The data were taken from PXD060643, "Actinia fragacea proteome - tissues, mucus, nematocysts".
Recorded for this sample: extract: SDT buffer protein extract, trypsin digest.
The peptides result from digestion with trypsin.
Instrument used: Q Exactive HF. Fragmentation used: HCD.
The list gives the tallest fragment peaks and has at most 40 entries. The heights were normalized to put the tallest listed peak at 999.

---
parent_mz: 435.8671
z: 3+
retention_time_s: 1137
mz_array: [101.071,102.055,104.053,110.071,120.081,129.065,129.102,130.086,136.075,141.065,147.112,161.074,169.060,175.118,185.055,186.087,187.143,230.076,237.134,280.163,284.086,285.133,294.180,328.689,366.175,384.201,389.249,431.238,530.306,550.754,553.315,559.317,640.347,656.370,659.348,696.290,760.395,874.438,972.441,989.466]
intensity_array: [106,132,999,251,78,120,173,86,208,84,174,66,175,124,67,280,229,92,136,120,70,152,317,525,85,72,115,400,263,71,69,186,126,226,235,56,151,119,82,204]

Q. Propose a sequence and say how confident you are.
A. MGQDNTEVHFK
ID confidence: 0.99
Competing matches: none found

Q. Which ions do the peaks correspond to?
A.
- 101.071: imm(Q)
- 102.055: imm(E)
- 104.053: imm(M)
- 110.071: imm(H)
- 120.081: imm(F)
- 129.102: y(1)-H2O
- 130.086: y(1)-NH3
- 147.112: y(1)
- 161.074: a(2)
- 186.087: int. GQ
- 230.076: int. DN
- 237.134: int. VH
- 285.133: int. HF
- 294.180: y(2)
- 366.175: int. EVH
- 384.201: int. VHF
- 431.238: y(3)
- 530.306: y(4)
- 550.754: y(9)-NH3++
- 659.348: y(5)
- 760.395: y(6)
- 874.438: y(7)
- 972.441: y(8)-NH3
- 989.466: y(8)

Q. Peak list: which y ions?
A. y1, y2, y3, y4, y5, y6, y7 and y8.